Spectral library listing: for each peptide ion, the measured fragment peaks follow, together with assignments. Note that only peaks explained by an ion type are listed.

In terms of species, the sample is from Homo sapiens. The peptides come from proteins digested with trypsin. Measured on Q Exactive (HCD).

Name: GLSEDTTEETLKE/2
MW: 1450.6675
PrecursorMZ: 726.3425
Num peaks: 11
143.118 100 a2
171.112 50 b2
240.134 66 b3-H2O
258.144 53 b3
276.156 39 y2
490.286 18 y4
697.819 22 y12^2
849.416 19 y7
950.472 20 y8
1065.499 41 y9
1281.563 24 y11
Match probability: 99%